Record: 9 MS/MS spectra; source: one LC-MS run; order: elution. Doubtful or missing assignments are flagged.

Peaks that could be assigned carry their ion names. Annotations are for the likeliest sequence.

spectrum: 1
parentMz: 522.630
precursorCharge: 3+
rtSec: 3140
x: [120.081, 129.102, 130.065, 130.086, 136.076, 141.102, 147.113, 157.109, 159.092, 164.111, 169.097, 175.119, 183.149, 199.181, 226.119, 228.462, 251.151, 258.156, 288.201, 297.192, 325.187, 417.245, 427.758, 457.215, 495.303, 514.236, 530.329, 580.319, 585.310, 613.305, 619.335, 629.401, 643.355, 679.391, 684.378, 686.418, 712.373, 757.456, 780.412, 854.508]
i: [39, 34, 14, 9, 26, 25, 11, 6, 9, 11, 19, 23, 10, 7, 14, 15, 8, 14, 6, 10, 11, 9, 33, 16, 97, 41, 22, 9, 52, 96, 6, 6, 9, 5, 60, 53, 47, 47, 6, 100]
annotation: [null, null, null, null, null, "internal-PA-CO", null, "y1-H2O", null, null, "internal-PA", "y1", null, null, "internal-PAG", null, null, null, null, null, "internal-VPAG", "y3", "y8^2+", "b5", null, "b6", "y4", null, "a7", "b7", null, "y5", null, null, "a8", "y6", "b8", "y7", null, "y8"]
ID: RGAGN(deam)GVVPAGVILER
Conf.: very likely, 90%
Bond coverage: 10 of 15
Protein match: Mediator of DNA damage checkpoint protein 1 (MDC1, Q14676)
Protein positions: 276-291
Order taken from the database: R1-N5, L14-E15

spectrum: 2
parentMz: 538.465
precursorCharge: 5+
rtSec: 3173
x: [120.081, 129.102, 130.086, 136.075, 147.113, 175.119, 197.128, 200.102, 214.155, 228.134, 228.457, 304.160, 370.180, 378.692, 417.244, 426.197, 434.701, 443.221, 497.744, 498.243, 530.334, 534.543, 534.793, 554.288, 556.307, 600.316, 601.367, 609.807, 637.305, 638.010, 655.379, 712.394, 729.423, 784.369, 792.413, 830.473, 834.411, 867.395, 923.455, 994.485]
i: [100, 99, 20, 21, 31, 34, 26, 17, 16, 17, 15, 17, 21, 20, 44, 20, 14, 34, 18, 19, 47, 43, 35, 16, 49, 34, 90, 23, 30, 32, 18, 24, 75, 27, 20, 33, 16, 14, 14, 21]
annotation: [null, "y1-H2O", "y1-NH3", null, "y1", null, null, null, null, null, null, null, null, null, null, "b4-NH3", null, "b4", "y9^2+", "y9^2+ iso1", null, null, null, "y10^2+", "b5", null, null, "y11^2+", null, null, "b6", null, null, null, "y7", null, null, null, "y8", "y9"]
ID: KENALVQMADGNQAQ(-nh3)LAMSHLNGHK
Conf.: long shot, 20%
Other contenders: KENALVQMADGN(-nh3)QAQLAMSHLNGHK [long shot, 5%]; KENALVQMADGNQ(-nh3)AQLAMSHLNGHK [long shot, 5%]; KENALVQ(-nh3)MADGNQAQLAMSHLNGHK [long shot, 5%]; something else [likely, 65%]
The peaks do not settle the modification site.

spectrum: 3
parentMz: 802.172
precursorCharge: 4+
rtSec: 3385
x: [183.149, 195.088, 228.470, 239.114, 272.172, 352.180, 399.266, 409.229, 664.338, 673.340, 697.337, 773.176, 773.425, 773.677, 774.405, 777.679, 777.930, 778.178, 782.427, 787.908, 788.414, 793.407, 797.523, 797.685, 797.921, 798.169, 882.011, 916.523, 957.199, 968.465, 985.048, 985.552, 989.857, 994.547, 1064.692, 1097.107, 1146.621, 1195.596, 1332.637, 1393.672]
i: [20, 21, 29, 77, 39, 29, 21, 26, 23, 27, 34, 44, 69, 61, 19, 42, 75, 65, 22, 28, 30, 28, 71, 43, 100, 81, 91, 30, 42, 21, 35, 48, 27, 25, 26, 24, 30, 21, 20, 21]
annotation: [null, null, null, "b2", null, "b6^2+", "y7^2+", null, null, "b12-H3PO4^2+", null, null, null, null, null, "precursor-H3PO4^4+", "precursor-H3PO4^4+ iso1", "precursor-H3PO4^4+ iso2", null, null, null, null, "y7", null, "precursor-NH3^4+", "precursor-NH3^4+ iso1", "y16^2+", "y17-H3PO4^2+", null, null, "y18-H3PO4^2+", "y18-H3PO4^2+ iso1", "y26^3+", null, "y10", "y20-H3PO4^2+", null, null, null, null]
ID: HTVVEHLVSHHS(ph)PQRTESPGIPVRISLI
Conf.: very likely, 85%
Other contenders: something else [long shot, 15%]
Bond coverage: 5 of 27
Protein match: Zinc finger protein 362 (ZNF362, Q5T0B9)
Protein positions: 393-420
Order taken from the database: H1-T2, V3-H6, L7-S12, P13-S18, P19-I21, P22-I28

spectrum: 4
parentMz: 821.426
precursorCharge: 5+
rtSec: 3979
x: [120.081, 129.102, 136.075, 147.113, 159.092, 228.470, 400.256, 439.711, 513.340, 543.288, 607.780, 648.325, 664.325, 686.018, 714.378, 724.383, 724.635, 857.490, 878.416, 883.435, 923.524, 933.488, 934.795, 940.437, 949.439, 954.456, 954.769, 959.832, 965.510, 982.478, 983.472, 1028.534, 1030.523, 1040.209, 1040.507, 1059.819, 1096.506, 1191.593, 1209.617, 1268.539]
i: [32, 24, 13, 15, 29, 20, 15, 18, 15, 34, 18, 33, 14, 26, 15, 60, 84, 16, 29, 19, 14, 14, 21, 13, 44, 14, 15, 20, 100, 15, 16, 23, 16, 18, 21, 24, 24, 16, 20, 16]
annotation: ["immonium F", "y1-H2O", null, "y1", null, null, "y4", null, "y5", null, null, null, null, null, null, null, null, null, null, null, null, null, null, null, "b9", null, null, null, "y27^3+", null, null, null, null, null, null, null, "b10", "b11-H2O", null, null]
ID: LSTGREAVC(diox)FIPGEGHTLQEHQIVLVEGGRTQDLPGVK
Conf.: long shot, 35%
Other contenders: something else [likely, 65%]

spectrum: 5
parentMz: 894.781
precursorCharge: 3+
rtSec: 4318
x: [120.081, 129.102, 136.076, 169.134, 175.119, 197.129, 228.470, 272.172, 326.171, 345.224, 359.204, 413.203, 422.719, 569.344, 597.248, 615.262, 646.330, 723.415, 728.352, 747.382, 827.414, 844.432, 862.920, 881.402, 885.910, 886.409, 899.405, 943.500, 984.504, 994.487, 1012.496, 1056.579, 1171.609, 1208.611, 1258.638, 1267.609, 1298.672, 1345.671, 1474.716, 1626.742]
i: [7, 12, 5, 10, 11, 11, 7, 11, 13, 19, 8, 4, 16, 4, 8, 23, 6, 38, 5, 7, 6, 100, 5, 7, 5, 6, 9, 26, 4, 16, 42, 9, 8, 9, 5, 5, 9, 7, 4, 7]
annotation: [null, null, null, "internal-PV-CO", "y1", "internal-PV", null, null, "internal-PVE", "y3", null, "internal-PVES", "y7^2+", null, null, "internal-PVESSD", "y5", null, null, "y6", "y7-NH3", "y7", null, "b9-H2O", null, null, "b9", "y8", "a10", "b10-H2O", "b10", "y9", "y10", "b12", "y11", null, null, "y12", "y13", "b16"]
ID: TKVEN(-nh3)GEGTIPVESSDIVPTWDGIR
Conf.: likely, 65%
Other contenders: something else [long shot, 35%]

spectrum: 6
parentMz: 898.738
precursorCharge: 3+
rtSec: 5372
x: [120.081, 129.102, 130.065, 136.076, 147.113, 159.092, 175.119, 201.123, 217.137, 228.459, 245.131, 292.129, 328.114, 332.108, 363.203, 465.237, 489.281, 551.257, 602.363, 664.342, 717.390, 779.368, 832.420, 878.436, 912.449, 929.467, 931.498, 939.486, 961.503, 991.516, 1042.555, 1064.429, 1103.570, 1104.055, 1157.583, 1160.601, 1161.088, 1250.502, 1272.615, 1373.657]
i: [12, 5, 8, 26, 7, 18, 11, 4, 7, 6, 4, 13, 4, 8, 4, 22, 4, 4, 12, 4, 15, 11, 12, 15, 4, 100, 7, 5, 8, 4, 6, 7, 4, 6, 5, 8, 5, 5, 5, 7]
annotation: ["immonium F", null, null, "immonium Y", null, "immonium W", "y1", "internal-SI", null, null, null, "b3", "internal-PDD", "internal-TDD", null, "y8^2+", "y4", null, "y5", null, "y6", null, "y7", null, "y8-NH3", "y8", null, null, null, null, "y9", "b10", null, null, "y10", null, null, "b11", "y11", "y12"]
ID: AGYVDFEN(-nh3)GQWATDDIPDDLNSIR
Conf.: long shot, 35%
Other contenders: AGYVDFENGQ(-nh3)WATDDIPDDLNSIR [long shot, 35%]; something else [long shot, 30%]
The peaks do not settle the modification site.

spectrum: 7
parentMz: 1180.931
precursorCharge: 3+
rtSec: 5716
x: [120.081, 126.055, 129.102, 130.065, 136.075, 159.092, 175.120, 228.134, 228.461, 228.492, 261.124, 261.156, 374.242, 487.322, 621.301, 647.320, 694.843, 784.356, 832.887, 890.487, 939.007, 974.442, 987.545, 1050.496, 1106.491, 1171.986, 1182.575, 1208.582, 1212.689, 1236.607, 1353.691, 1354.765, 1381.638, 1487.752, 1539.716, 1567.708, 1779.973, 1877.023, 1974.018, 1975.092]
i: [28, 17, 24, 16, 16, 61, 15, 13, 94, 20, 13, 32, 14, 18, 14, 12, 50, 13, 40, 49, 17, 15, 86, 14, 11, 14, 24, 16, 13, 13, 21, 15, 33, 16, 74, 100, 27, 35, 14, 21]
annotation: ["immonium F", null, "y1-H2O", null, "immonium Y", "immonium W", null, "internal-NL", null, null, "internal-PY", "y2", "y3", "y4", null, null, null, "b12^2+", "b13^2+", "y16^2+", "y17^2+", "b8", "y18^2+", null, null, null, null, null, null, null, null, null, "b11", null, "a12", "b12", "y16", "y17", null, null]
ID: MAEPR(me)FNNPYFWPPPPTMPSQLDNLVLINK
Conf.: long shot, 25%
Other contenders: MAE(me)PRFNNPYFWPPPPTMPSQLDNLVLINK [long shot, 15%]; something else [toss-up, 60%]
The peaks do not settle the modification site.

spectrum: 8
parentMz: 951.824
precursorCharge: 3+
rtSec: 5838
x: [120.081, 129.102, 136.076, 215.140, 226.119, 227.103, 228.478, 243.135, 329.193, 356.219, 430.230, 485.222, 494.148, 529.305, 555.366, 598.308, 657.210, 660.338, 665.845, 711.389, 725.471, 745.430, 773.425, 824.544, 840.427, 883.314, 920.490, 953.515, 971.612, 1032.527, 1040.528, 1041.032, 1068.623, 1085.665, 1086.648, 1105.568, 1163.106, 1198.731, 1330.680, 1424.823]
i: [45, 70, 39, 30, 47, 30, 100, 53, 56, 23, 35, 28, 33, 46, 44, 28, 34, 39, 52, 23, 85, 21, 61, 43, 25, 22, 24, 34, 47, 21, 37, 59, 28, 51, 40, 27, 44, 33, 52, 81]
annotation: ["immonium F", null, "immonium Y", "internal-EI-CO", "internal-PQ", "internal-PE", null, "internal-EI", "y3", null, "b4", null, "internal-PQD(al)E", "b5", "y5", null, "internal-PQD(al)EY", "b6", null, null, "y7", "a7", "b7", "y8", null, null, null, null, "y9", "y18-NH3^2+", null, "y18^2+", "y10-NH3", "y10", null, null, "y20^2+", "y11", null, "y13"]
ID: VSDKVMIPQDEYPEINFVGLLIGPR with an aluminium ion in place of three protons (+23.958 Da) (unlocalised)
Conf.: very likely, 90%
Protein match: Splicing factor 1 (SF1, Q15637)
Protein positions: 136-160

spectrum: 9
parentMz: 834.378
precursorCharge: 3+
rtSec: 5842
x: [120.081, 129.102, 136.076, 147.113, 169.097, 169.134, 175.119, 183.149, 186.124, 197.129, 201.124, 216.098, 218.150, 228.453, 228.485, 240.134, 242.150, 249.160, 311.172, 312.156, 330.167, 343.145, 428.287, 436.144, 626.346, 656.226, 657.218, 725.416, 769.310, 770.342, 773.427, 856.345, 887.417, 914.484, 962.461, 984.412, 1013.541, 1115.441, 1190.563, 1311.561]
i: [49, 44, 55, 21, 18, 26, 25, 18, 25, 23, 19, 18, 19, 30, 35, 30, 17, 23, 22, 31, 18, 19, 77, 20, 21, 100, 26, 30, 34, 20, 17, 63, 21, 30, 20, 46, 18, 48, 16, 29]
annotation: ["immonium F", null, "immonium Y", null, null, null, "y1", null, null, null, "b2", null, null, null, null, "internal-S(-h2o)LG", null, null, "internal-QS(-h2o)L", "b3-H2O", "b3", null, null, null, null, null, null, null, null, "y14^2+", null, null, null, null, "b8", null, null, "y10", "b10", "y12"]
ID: LSEVFEQEIDPVM(ox)QS(-h2o)LGYCCGR
Conf.: long shot, 35%
Other contenders: something else [likely, 65%]

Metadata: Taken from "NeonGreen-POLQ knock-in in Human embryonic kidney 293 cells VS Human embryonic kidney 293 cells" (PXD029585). The sample is from Homo sapiens. Experimental condition: strain: HEK-293T; material: nuclear extract; extract: mNeonGreen-Trap immunoprecipitation. Proteins were proteolysed with trypsin. Spectra from Orbitrap Exploris 480, fragmentation method HCD.